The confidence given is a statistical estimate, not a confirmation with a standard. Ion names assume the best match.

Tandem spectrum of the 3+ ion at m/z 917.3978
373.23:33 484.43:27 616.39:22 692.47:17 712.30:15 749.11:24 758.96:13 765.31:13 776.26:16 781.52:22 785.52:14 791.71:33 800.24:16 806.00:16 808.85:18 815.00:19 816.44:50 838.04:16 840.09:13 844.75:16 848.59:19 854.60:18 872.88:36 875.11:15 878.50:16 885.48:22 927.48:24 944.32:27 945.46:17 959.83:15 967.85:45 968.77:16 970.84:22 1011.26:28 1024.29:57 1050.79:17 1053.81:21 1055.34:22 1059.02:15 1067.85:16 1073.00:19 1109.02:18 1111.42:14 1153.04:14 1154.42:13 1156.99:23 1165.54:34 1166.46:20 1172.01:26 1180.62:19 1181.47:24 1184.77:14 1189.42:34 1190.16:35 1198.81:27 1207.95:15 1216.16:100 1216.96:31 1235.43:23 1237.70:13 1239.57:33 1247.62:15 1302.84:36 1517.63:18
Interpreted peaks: {"373.23": "y3+", "616.39": "y5+", "816.44": "y7+", "944.32": "y8+", "1235.43": "y10+", "970.84": "y15++", "1165.54": "y18++", "1216.16": "y19++", "1111.42": "b9+", "1239.57": "b10+", "840.09": "b13++", "967.85": "b15++", "1067.85": "b17++", "1189.42": "b19++", "1302.84": "b21++", "712.30": "y6-NH3+", "927.48": "y8-NH3+", "1059.02": "b17-H2O++", "1180.62": "b19-H2O++", "945.46": "y8+ 13C"}
Likeliest peptide: GYVTDM[+15.9949]QHYQEM[+15.9949]YQQSINEPEK - 99%
Modifications: oxidation on M6 and oxidation on M12 | Elemental formula: C117H172N30O43S2 | Calculated mass: 2749.1636 Da | Precursor error: +2.9 ppm | Backbone bonds with an ion: 12 of 21 | Protein match: Acetyl-coenzyme A synthetase 2 (ACS2, P52910) | Position in protein: 32-53 | Organism: Saccharomyces cerevisiae | Measured neutral mass: 2749.172 Da | Order not shown by the fragments: G1-V3, D5-Q7, H8-Y9, E11-M12, S16-I17, N18-E19, P20-E21

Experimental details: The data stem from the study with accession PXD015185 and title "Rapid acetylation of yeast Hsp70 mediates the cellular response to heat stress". The sample analysed here came from Saccharomyces cerevisiae. Digest: trypsin. The fragment scans are low resolution (about ±0.5 m/z).